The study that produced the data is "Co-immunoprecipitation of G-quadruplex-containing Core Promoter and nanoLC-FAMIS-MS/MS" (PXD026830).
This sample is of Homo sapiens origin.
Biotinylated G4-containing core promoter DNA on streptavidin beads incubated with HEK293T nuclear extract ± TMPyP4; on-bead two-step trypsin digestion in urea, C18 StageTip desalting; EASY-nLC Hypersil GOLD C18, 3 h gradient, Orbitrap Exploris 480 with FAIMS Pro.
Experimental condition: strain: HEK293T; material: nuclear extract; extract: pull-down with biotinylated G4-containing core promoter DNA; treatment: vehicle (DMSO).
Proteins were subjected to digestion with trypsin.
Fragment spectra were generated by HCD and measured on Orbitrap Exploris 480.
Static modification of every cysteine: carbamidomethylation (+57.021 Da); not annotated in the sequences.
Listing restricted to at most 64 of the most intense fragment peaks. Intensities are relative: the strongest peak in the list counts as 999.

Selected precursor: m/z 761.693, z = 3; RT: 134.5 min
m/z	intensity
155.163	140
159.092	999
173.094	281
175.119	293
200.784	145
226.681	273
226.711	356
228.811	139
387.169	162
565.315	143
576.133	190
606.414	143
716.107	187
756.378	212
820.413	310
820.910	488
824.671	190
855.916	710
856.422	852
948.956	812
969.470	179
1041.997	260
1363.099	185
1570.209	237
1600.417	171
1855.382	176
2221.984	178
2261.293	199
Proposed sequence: AEWWAETLRPYQSPFMDR (confidence 0.90)
Elemental formula: C105H147N27O29S | Explained intensity: 51% | Bonds covered: 4 of 17 | Protein: DNA repair protein complementing XP-C cells (XPC, Q01831) | Location: 600-617 | Order not fixed by the main ion series: A1-E2, A5-D17
Peak annotations: 159.092 (imm(W)), 856.422 (y14++ 13C), 948.956 (y15++), 855.916 (y14++), 175.119 (y1), 173.094 (a2), 1041.997 (y16++), 387.169 (b3)